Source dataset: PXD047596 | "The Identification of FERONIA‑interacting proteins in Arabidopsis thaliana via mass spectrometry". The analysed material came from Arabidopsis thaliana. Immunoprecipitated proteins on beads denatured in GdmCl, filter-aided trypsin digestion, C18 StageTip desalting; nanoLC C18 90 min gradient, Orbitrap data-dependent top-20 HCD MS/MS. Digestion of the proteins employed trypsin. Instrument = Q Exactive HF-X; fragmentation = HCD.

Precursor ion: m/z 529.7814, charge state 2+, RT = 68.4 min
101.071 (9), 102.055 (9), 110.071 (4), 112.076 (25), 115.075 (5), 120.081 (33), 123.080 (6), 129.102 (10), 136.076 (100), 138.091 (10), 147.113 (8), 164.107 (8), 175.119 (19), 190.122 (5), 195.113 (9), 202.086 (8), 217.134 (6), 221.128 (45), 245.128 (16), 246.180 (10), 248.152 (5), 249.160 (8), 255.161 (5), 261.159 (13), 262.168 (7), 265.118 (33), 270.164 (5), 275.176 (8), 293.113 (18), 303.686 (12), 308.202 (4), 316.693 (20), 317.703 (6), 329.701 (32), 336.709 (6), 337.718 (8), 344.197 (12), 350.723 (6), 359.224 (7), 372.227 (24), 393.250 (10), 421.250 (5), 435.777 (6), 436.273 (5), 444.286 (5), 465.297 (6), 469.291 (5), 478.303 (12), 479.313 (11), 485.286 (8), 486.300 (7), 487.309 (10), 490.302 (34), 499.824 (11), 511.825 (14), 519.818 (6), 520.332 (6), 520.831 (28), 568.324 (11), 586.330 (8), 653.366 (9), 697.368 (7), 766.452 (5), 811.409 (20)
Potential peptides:
1. YEIYPFVK | confident, 99%
Mods: none
Molecular formula: C54H75N9O13
Explained intensity: 35%
Cleavages seen: 6 of 7
Precursor neutral mass: 1057.548 Da
Residues whose order the peaks leave open: Y1-E2
Matched peaks:
immonium Y	136.08
y4	490.30
a2	265.12
immonium F	120.08
b2	293.11
PFV internal	344.20
y3	393.25
y1-H2O	129.10
y2	246.18
immonium E	102.06
y5	653.37
y1	147.11
y6	766.45